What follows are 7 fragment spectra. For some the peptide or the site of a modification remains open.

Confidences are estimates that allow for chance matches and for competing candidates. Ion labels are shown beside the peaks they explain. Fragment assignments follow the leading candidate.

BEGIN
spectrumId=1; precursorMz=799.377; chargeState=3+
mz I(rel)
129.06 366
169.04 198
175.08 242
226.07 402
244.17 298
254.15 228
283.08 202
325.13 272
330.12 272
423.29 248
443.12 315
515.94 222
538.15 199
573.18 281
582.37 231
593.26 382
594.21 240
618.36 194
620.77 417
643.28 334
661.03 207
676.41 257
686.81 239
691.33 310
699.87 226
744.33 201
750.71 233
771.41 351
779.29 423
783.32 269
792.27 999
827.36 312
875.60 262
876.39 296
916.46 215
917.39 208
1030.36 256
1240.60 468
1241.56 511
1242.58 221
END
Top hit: none found

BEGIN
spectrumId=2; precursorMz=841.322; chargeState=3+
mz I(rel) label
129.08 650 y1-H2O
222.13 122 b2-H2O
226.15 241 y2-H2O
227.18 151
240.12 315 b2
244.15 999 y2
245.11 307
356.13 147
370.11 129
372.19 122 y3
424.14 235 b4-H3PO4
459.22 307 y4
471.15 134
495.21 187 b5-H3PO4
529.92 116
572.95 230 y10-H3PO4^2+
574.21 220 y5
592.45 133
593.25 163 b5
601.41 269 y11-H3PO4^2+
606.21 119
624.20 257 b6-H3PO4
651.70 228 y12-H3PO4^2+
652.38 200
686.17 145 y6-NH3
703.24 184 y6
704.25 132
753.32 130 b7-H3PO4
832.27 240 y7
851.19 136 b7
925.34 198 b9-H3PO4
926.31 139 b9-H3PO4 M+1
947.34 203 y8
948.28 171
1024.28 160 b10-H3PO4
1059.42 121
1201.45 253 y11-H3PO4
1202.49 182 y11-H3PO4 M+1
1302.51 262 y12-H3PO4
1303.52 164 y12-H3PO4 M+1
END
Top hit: (-17.03)-QKS(+79.97)DAEEDGVTGS(+79.97)QDEEDSKPK (85%) / (-17.03)-QKS(+79.97)DAEEDGVT(+79.97)GSQDEEDSKPK (10%)
Positional isomers that this scan does not fully resolve.

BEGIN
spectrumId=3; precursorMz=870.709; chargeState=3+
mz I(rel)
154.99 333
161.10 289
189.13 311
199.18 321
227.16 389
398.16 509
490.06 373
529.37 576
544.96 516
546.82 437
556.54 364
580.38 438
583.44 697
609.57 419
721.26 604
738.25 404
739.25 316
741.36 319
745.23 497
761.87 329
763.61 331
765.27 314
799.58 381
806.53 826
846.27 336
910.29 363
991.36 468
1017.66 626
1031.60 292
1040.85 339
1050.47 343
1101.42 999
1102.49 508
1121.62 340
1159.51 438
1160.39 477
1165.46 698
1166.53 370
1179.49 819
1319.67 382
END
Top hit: unassigned

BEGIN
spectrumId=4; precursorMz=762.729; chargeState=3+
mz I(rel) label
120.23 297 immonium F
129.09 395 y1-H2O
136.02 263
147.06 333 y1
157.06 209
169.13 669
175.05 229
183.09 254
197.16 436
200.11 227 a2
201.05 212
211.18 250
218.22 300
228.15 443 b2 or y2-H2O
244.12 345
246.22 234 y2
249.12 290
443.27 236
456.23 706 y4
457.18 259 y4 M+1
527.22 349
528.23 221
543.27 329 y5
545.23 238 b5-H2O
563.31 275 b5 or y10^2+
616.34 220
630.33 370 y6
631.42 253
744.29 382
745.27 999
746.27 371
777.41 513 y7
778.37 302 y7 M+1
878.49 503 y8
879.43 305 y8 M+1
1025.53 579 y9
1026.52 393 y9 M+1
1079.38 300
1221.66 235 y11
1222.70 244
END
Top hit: VQM(+15.99)TSLGSTGSPVFTFSSPIVK (99%)

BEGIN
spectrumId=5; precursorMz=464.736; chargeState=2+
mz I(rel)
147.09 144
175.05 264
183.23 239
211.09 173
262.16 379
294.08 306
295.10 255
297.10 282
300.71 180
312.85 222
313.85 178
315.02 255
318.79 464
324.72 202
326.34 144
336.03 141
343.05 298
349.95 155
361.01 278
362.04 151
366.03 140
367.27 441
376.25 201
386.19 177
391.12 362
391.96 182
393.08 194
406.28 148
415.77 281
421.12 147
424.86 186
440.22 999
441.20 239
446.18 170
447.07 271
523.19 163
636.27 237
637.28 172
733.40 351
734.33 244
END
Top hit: unassigned

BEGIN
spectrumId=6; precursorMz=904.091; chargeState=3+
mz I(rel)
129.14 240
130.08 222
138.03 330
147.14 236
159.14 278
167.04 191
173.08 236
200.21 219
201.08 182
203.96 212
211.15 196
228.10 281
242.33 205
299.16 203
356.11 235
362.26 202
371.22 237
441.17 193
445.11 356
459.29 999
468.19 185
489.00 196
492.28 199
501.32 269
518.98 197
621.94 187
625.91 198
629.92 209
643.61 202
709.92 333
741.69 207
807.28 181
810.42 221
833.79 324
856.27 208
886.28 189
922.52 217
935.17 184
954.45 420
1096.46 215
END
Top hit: none found

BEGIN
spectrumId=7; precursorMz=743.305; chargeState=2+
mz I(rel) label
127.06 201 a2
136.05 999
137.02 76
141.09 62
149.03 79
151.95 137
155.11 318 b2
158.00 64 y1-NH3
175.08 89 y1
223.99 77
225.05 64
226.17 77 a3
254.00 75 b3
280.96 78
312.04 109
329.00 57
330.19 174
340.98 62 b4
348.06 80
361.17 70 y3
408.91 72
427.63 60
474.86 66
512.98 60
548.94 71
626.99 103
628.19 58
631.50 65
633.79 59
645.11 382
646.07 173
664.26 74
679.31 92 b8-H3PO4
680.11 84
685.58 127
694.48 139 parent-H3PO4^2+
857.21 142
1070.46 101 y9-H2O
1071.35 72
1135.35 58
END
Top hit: GPVSGS(+79.97)PDSM(+15.99)NVSR (75%) / GPVSGSPDS(+79.97)M(+15.99)NVSR (20%)
Positional isomers that this scan does not fully resolve.

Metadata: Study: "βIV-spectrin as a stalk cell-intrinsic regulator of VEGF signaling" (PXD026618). The origin of the sample is Mus musculus. The mass spectrometer used for acquisition was Orbitrap Fusion Lumos. Fragment masses are of low resolution, good to about 0.5 m/z.